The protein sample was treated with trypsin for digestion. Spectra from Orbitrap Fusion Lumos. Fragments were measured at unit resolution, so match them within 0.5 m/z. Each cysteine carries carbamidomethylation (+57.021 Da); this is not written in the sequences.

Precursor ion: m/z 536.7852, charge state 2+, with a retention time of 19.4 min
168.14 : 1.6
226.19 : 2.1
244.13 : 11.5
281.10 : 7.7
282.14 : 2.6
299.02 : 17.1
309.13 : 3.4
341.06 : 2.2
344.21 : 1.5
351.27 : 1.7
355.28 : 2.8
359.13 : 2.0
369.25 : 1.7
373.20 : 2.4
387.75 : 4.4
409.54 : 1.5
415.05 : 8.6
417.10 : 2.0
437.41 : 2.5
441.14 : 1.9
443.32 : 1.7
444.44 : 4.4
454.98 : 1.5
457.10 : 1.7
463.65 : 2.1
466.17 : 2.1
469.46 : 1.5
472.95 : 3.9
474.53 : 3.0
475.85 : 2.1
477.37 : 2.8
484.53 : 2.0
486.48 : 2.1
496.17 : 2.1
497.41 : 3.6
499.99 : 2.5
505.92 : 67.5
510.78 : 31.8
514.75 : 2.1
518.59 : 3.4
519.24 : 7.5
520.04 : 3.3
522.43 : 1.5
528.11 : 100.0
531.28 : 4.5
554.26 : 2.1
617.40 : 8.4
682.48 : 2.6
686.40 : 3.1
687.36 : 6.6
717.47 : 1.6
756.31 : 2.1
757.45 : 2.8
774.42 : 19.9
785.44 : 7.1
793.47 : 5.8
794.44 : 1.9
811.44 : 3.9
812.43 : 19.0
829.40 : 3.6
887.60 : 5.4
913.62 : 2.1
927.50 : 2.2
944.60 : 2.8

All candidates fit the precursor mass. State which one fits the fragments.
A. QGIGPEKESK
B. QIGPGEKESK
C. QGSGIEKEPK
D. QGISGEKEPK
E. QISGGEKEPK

D. The b and y ions that match come to 11 for A, 7 for B, 10 for C, 15 for D and 10 for E.

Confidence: high, 99%
What each peak is: y2-H2O at 226.19 | y2 at 244.13 | b3-H2O at 281.10 | b3 at 299.02 | y3-H2O at 355.28 | y3 at 373.20 | y7^2 at 387.75 | precursor-H2O^2 at 528.11 | b6-H2O at 554.26 | y6 at 687.36 | y7-H2O at 756.31 | y7-NH3 at 757.45 | y7 at 774.42 | b8-H2O at 811.44 | b8-NH3 at 812.43 | b8 at 829.40 | y8 at 887.60 | y9-NH3 at 927.50 | y9 at 944.60